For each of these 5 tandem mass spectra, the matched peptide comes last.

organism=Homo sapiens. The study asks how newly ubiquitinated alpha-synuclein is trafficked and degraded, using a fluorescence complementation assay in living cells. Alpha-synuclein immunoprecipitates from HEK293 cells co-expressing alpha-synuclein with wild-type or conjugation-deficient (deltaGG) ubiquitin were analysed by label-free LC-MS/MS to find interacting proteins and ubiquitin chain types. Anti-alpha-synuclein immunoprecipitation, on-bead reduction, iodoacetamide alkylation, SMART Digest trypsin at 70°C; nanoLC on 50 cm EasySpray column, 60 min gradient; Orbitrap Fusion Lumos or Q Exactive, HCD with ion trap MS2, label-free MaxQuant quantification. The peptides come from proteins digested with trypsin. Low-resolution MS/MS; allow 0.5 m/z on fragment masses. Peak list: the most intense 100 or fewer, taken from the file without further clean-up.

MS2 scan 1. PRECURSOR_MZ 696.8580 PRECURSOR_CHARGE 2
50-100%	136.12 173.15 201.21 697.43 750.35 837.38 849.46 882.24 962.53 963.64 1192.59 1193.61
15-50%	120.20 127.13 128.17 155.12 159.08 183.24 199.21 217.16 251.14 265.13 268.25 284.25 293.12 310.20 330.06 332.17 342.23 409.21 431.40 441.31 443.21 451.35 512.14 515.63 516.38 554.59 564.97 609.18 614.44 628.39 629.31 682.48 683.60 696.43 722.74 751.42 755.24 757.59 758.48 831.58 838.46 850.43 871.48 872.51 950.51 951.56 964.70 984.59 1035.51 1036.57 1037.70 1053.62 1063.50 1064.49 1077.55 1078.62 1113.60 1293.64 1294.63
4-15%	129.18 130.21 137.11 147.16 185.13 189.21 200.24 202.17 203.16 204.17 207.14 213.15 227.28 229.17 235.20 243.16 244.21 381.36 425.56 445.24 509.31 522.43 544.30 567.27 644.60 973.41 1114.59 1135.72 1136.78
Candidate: VTDDLVC[+125.0477]LVYK
Conf.: 0.90
Marked peaks:
immonium Y	136.12
y1+	147.16
a2+	173.15
b2+	201.21
y2-NH3+	293.12
y2+	310.20
y3+	409.21
y4+	522.43
b5+	544.30
y5+	750.35
y5+ isotope	751.42
y6+	849.46
y6+ isotope	850.43
b7+	871.48
y7+	962.53
b8+	984.59
y8+	1077.55
y8+ isotope	1078.62
y9+	1192.59
y9+ isotope	1193.61
y10+	1293.64
y10+ isotope	1294.63

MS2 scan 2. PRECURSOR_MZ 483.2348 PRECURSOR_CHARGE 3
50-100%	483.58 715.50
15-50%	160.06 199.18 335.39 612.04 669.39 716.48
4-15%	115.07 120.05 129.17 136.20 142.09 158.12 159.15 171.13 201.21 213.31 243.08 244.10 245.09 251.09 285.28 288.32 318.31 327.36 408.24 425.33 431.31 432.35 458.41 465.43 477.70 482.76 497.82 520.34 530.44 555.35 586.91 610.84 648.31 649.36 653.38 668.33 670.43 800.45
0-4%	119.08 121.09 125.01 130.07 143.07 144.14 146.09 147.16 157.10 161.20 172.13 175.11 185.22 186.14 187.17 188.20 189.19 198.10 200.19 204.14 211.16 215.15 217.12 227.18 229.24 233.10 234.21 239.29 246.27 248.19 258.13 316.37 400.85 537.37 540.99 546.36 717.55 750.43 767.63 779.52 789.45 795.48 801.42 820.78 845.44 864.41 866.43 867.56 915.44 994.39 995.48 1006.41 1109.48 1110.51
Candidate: SRFEQFC[+125.0477]HLR
Conf.: 0.90
Marked peaks:
immonium F	120.05
y1-NH3+	158.12
y1+	175.11
y3++	213.31
b2-NH3+	227.18
b2+	244.10
y2+	288.32
y4++	327.36
y5++	400.85
y3-NH3+	408.24
y3+	425.33
b4+	520.34
b5+	648.31
y4+	653.38
b6+	795.48
y5+	800.45
y5+ isotope	801.42

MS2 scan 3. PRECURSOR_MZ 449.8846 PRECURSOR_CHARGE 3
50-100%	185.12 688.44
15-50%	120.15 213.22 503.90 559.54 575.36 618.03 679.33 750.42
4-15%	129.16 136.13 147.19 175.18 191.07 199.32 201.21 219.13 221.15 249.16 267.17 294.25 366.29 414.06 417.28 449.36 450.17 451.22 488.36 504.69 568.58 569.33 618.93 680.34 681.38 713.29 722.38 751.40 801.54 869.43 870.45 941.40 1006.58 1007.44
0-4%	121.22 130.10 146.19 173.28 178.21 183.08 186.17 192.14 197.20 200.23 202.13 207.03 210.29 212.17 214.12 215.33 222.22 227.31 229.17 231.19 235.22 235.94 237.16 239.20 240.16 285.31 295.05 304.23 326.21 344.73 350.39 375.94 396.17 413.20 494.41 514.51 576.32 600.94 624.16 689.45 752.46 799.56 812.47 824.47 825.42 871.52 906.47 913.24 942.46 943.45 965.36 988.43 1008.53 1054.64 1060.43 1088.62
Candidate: LVEHFC[+125.0477]AEFK
Conf.: 0.90
Marked peaks:
immonium F	120.15
y1-H2O+	129.16
y1+	147.19
a2+	185.12
b2+	213.22
y2+	294.25
y4+	494.41
y7++	503.90
y8-H2O++	559.54
y8++	568.58
y9++	618.03
y5+	722.38
y6+	869.43
y6+ isotope	870.45
y7+	1006.58

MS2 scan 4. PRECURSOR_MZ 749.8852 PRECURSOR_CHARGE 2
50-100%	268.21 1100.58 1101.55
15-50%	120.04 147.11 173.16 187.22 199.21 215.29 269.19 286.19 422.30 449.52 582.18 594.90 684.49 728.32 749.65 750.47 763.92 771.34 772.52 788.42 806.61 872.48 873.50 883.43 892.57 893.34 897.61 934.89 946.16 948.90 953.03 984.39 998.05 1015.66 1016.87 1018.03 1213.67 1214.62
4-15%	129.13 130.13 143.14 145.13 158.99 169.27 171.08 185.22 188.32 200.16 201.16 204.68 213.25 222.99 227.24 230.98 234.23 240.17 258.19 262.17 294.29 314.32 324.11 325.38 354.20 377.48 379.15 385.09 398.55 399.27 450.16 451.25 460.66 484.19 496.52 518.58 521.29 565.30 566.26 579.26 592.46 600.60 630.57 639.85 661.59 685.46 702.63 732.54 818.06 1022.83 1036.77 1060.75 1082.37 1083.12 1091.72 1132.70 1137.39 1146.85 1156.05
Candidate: ATILC[+125.0477]TSYVQFK
Conf.: 0.90
Marked peaks:
immonium F	120.04
y1-H2O+	129.13
a2+	145.13
y1+	147.11
b2+	173.16
a3+	258.19
b3-H2O+	268.21
b3+	286.19
y2+	294.29
b4+	399.27
y3+	422.30
y4+	521.29
y5+	684.49
b6+	728.32
y6+	771.34
y7+	872.48
y7+ isotope	873.50
y8+	1100.58
y8+ isotope	1101.55
y9+	1213.67
y9+ isotope	1214.62

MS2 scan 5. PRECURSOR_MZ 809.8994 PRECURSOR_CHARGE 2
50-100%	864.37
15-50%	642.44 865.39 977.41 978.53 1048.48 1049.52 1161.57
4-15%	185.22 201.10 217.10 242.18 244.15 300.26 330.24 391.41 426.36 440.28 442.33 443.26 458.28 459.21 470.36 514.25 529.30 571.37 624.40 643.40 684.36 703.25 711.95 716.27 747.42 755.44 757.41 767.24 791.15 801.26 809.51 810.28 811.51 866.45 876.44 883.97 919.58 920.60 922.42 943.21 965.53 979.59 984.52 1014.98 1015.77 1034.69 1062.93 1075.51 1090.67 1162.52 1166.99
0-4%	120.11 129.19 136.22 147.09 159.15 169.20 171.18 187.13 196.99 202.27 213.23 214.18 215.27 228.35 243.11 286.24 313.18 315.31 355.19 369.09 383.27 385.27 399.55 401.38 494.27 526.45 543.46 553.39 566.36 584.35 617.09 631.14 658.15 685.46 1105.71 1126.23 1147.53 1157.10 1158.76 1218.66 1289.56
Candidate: TDIQIALPSGC[+125.0477]YGR
Conf.: 0.90
Marked peaks:
immonium Y	136.22
b2+	217.10
b3+	330.24
b4-H2O+	440.28
b4+	458.28
b4+ isotope	459.21
b5-H2O+	553.39
b5+	571.37
b6-H2O+	624.40
b6+	642.44
b6+ isotope	643.40
b7+	755.44
y6+	767.24
y7+	864.37
y7+ isotope	865.39
b9-NH3+	922.42
y8+	977.41
y9+	1048.48
y9+ isotope	1049.52
y10+	1161.57
y10+ isotope	1162.52
y11+	1289.56